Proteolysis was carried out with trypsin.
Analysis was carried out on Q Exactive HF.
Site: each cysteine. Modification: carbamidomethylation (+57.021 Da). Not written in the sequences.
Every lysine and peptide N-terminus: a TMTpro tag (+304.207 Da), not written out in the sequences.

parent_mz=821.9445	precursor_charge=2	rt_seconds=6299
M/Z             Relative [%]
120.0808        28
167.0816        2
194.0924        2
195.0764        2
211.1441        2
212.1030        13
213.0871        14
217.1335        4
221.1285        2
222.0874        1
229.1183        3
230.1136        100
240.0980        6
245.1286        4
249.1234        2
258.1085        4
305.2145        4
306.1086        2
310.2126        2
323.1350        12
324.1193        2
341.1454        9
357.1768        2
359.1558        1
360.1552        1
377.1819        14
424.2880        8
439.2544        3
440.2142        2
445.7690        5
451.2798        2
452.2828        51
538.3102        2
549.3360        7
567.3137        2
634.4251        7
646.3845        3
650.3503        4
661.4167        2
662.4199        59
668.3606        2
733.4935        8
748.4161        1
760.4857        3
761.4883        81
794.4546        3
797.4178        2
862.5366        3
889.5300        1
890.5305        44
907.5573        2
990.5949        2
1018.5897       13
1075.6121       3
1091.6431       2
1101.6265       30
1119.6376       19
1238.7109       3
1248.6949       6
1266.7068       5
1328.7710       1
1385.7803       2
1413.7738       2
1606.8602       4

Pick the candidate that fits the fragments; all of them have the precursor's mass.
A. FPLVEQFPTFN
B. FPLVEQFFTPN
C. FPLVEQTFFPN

C, that is, FPLVEQTFFPN.

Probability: 99%
Peaks accounted for: 230.1136 [y2], 377.1819 [y3], 452.2828 [b1], 549.3360 [b2], 662.4199 [b3], 761.4883 [b4], 890.5305 [b5], 1018.5897 [b6], 1119.6376 [b7], 1266.7068 [b8], 1413.7738 [b9], 212.1030 [y2-H2O], 213.0871 [y2-NH3], 360.1552 [y3-NH3], 1101.6265 [b7-H2O], 1248.6949 [b8-H2O], 424.2880 [a1], 634.4251 [a3], 733.4935 [a4], 862.5366 [a5], 990.5949 [a6], 1091.6431 [a7], 1238.7109 [a8], 1385.7803 [a9], 211.1441 [int(PL)], 217.1335 [int(FP-CO)], 221.1285 [int(TF-CO)], 229.1183 [int(VE)], 240.0980 [int(EQ-H2O)], 245.1286 [int(FP)], 249.1234 [int(TF)], 258.1085 [int(EQ)], 310.2126 [int(PLV)], 341.1454 [int(EQT-H2O)], 357.1768 [int(VEQ)], 359.1558 [int(EQT)], 439.2544 [int(PLVE)], 567.3137 [int(PLVEQ)], 668.3606 [int(PLVEQT)], 120.0808 [immonium F], 305.2145 [tag ion]